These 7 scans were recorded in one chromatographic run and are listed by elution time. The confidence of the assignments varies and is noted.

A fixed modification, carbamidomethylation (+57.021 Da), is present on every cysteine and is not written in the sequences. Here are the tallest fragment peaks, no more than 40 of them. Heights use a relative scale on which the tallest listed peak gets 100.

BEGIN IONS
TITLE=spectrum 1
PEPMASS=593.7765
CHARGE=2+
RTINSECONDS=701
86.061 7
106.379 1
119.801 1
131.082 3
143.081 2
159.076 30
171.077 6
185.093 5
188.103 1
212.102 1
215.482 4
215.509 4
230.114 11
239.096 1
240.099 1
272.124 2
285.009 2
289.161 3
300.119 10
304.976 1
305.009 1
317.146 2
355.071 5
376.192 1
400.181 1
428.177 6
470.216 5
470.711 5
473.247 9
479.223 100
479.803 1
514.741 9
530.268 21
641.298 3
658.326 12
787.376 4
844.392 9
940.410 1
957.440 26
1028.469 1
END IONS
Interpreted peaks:
658.326  y6
844.392  y8 +AD
1028.469  y10 +PS
514.741  y10^2
159.076  b2 +TG
641.298  y6-17
131.082  a2
Top hit: TGPSADHSTGTR (uncertain, 60%)
Neutral mass: 1185.538 Da

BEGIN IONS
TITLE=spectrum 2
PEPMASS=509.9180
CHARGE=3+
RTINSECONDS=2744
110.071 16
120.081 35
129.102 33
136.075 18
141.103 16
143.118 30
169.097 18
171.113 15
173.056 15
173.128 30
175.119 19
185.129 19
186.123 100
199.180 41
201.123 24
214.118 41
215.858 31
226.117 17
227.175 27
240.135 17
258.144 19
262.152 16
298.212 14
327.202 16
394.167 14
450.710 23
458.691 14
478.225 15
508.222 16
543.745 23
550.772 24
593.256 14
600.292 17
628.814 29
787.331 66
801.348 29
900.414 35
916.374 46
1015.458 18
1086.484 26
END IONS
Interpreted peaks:
175.119  y1 +R
262.152  y2 +S
478.225  y4 +SE
593.256  y5 +D
787.331  y7 +GH
394.167  y7^2
900.414  y8 +I
450.710  y8^2
550.772  y10^2 +TV
628.814  y12^2 +GV
173.056  b2 +N[Deamidated]G
214.118  GVG internal
240.135  GVT-18 internal
258.144  GVT internal
110.071  imm H
Top hit: N[Deamidated]GVGVTVIGHDSESR (secure, 98%)
Calculated mass: 1526.7325 Da | Bond coverage: 9 of 14 | Neutral mass: 1526.732 Da

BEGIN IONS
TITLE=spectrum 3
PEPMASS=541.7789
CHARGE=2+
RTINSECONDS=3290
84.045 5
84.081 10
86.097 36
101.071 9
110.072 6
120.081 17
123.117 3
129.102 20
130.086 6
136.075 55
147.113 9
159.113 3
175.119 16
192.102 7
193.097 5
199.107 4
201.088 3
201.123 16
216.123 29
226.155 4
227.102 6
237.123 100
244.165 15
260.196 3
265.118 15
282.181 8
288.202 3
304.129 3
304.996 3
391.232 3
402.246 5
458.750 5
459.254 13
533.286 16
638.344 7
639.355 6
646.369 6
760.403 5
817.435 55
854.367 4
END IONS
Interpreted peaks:
175.119  y1 +R
288.202  y2 +I
402.246  y3 +N
533.286  y4 +M
646.369  y5 +I
760.403  y6 +N
817.435  y7 +G
265.118  b2 +TY
304.129  b3-18
237.123  a2
86.097  imm L/I
136.075  imm Y
Top hit: TYGNIMNIR with an M+1 precursor (secure, 99%)
Calculated mass: 1080.5386 Da | Bond coverage: 7 of 8 | Neutral mass: 1081.543 Da (M+1 peak)

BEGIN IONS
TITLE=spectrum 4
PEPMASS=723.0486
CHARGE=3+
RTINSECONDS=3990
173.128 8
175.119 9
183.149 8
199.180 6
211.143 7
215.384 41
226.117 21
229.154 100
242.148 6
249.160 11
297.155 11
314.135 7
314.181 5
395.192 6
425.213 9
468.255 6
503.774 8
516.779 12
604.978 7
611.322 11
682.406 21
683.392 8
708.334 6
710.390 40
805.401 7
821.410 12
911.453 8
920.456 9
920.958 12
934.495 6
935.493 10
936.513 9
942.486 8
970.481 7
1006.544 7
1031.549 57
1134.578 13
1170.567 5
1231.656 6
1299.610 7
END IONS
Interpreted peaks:
175.119  y1 +R
226.117  y3^2 +FE
708.334  y5 +EQ
821.410  y6 +I
934.495  y7 +L
1031.549  y8 +P
611.322  b6
710.390  b7 +V
935.493  b9 +PQ
468.255  b9^2
1006.544  b10 +A
503.774  b10^2
1231.656  b12 +QP
297.155  b6-18^2
425.213  PQAQ internal
Top hit: VGRPSNVPQAQPLIEQFER with an M+2 precursor (uncertain, 60%); or VGRPSNVPQAQ[Deamidated]PLIEQFER with an M+1 precursor (outside chance, 30%)
The extra dalton could be deamidation or an isotope peak.
Neutral mass: 2166.124 Da (M+2 peak)

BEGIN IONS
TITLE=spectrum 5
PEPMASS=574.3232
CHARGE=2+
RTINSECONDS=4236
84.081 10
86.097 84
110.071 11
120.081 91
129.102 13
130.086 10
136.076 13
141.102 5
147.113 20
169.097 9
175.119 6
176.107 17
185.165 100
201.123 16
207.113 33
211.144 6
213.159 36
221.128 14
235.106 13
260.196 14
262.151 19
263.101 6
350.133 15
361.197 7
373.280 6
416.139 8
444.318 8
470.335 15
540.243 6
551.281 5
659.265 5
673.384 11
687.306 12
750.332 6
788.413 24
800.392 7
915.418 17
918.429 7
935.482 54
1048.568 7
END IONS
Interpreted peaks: -
Top hit: none found
Neutral mass: 1146.632 Da

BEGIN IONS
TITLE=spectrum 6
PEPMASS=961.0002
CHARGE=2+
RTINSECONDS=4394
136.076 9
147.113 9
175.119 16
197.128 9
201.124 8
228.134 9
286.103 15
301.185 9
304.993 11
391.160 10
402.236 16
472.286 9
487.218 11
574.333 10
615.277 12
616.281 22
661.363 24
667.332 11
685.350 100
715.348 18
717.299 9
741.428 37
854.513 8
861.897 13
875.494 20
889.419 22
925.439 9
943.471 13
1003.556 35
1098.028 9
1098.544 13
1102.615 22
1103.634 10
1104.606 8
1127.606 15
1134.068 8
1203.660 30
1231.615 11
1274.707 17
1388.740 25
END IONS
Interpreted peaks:
175.119  y1 +R
574.333  y6
661.363  y7 +S
875.494  y9 +TI
1003.556  y10 +Q
1102.615  y11 +V
1203.660  y12 +T
1274.707  y13 +A
1388.740  y14 +N
Top hit: DMNGLNATVQTISGTGALR with an M+2 precursor (uncertain, 55%); or DMN[Deamidated]GLNATVQTISGTGALR with an M+1 precursor (outside chance, 35%)
The extra dalton could be deamidation or an isotope peak.
Neutral mass: 1919.986 Da (M+2 peak)

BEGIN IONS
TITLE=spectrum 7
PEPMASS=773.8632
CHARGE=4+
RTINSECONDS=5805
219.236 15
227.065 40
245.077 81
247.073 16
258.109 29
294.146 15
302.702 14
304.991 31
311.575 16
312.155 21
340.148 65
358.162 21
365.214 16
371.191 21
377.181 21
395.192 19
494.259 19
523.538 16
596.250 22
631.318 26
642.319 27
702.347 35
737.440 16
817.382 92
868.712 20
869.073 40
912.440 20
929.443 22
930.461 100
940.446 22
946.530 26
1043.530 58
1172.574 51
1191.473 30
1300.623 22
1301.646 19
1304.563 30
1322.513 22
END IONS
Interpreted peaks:
365.214  y3 +AFK
494.259  y4 +E
631.318  y5 +H
702.347  y6 +A
817.382  y7 +D
930.461  y8 +L
1172.574  y10 +EL
912.440  y23^3
245.077  b2 +ED
358.162  b3 +L
1322.513  b11
642.319  y11-17^2
227.065  b2-18
340.148  b3-18
247.073  MD internal
258.109  QE internal
371.191  EIQ internal
Top hit: EDLMDM[Oxidation]FSVHTVEEIQELLDAHEAFK (favoured, 70%); or EDLM[Oxidation]DMFSVHTVEEIQELLDAHEAFK (outside chance, 15%)
These differ only in where the modification sits.
Neutral mass: 3091.424 Da

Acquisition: The proteins were cleaved with trypsin. Instrument used: Q Exactive HF-X. Fragmentation used: HCD.